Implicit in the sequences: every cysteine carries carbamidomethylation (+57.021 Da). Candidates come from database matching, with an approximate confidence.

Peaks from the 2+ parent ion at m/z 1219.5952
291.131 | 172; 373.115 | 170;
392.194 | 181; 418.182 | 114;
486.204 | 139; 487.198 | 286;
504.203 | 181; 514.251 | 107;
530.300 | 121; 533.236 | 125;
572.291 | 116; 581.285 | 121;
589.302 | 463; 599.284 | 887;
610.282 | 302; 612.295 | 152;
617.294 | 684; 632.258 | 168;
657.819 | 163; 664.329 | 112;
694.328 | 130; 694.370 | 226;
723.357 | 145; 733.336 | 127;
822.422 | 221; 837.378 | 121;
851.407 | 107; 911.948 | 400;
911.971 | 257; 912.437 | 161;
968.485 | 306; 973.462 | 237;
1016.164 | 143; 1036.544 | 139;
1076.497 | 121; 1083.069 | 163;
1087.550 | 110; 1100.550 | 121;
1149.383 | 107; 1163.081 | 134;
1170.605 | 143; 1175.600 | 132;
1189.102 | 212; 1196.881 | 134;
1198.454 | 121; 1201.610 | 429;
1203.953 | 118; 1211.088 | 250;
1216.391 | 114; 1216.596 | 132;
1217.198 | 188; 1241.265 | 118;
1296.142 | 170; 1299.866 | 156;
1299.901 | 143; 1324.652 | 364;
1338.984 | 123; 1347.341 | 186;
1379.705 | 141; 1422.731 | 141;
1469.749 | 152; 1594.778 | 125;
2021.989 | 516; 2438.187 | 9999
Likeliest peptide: N(+0.98)GMISLPDTSGTNIDVQIFDTAK (prob. 85%)
PTMs: deamidation on N1
Formula: C104H168N26O39S
Calculated monoisotopic mass: 2437.1683 Da
Precursor error: +3.1 ppm
Share of listed intensity explained: 15%
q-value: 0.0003
Protein's organism: Flavobacterium johnsoniae
Residues whose order the peaks leave open: N1-I4, P7-I14, D15-V16, F19-K23
Fragment annotation: 599.28: b_6-H2O, 617.29: b_6, 2021.99: y_19, 1211.09: precursor-NH3(2+), 694.37: y_6, 822.42: y_7, 504.20: b_5, 486.20: b_5-H2O, 1036.54: y_9, 581.29: y_5

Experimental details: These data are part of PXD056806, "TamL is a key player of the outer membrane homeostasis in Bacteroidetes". The biological material was derived from Flavobacterium johnsoniae. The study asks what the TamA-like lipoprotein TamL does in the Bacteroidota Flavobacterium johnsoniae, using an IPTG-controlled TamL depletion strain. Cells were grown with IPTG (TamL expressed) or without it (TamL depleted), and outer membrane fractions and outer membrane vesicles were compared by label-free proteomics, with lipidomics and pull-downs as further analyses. Conditions of this sample: medium: CYE medium. Peptides were produced with trypsin as the protease. The mass spectrometer was timsTOF Pro.